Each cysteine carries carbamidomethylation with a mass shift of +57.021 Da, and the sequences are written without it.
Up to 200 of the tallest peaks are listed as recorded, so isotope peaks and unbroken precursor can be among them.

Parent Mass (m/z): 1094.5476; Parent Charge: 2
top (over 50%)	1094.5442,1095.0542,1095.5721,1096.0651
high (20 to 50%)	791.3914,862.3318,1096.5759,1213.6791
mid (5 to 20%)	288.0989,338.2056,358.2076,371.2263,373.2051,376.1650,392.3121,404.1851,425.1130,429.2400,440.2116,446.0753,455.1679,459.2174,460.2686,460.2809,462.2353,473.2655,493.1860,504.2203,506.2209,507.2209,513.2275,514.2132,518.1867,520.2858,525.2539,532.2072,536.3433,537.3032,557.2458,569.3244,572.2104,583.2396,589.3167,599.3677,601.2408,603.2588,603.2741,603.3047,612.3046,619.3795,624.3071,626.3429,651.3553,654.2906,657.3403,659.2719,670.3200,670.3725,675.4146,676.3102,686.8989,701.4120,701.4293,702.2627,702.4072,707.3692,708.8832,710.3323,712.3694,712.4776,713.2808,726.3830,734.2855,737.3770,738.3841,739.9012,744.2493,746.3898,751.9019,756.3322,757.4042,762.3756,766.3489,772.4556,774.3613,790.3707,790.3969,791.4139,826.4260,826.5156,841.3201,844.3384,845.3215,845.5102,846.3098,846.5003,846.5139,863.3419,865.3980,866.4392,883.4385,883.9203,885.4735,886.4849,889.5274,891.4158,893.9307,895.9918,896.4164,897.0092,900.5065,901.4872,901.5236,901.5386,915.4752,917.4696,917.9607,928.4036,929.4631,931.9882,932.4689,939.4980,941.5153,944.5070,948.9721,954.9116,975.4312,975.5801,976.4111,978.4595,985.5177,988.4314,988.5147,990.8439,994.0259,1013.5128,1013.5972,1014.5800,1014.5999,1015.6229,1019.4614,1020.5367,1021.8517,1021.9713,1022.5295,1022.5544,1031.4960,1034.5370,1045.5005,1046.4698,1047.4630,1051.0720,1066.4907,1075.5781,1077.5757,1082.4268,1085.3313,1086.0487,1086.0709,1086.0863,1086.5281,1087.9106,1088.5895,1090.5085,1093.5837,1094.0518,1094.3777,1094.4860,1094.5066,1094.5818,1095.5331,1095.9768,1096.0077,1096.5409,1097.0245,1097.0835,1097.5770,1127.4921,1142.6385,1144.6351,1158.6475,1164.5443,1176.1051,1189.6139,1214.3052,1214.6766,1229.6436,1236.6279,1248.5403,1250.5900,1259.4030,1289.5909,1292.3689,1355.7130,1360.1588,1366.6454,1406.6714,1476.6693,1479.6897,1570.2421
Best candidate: DSTDLSDQIAELQAQIAELK (prob. 85%)
Chemical formula: C92H154N24O37
Precursor error: -4.6 ppm
Matched intensity: 20%
Bond coverage: 10 of 19
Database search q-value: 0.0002
From protein: Myosin-9 (MYH9, P35579)
Measured neutral mass: 2187.081 Da
Termini: one end was not made by the enzyme
Annotation: 1095.0542 (precursor++ 13C), 1094.5442 (precursor++), 862.3318 (b8), 1213.6791 (y11), 772.4556 (y7), 1086.0487 (precursor-NH3++), 975.4312 (b9), 734.2855 (b7), 900.5065 (y8), 1214.6766 (y11 13C), 601.2408 (b6-H2O), 460.2809 (y4), 701.4120 (y6), 1013.5972 (y9), 371.2263 (y3-H2O), 1142.6385 (y10), 1046.4698 (b10), 844.3384 (b8-H2O), 845.3215 (b8-NH3), 514.2132 (b5-H2O), 863.3419 (b8 13C), 1014.5999 (y9 13C), 885.4735 (y16++)

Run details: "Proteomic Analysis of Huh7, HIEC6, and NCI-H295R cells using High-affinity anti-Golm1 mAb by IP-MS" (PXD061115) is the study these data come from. Derived from Homo sapiens. Recorded for this sample: strain: NCI-H295R; treatment: control IgG pull-down; extract: immunoprecipitation. The protease here was trypsin. Acquisition was done on Bruker Daltonics timsTOF series.